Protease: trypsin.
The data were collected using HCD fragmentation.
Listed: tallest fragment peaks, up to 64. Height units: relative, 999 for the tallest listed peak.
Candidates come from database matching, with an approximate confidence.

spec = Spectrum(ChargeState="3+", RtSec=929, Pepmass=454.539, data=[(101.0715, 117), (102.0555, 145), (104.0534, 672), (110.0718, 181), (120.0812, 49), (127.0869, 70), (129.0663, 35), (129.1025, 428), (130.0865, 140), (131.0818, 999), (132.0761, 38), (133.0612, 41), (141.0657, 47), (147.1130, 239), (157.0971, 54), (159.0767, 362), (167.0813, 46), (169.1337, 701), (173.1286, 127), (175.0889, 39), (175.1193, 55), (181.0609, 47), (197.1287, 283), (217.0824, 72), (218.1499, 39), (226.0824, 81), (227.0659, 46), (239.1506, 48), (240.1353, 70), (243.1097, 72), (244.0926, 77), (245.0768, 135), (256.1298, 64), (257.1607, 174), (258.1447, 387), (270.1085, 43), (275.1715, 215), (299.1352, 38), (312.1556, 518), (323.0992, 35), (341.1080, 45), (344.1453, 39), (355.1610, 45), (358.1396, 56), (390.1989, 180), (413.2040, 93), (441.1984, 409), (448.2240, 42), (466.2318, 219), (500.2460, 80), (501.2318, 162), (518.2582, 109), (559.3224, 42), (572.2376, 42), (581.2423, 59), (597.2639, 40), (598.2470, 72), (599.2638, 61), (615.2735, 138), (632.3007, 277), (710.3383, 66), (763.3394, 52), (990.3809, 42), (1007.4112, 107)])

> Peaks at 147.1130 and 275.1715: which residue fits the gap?
The separation is 128.0585, consistent with glutamine (Q) at residue mass 128.0586.

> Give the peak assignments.
| m/z | ion |
|---|---|
| 101.0715 | immonium Q |
| 102.0555 | immonium E |
| 104.0534 | immonium M |
| 129.1025 | y1-H2O |
| 130.0865 | y1-NH3 |
| 131.0818 | a2 |
| 141.0657 | b2-H2O |
| 147.1130 | y1 |
| 159.0767 | b2 |
| 169.1337 | internal PV-CO |
| 197.1287 | internal PV |
| 217.0824 | internal DE-CO |
| 227.0659 | internal DE-H2O |
| 243.1097 | internal NQ |
| 244.0926 | internal QD |
| 245.0768 | internal DE |
| 256.1298 | b3 |
| 257.1607 | y2-H2O |
| 258.1447 | y2-NH3 |
| 275.1715 | y2 |
| 312.1556 | internal PVD |
| 344.1453 | internal VDE |
| 390.1989 | y3 |
| 441.1984 | internal PVDE |
| 500.2460 | y4-H2O |
| 501.2318 | y4-NH3 |
| 518.2582 | y4 |
| 572.2376 | internal PVDEM |
| 599.2638 | b6 |
| 615.2735 | y5-NH3 |
| 632.3007 | y5 |
| 763.3394 | y6 |
| 990.3809 | y8-NH3 |
| 1007.4112 | y8 |

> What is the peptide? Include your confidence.
SAPVDEMNQDQK (prob. 99%)

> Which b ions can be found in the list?
b2, b3 and b6.

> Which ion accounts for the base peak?
m/z 131.0818 is identified as a2, representing the first 2 residues (SA), charge 1+, minus CO.

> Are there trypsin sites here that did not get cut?
It has none.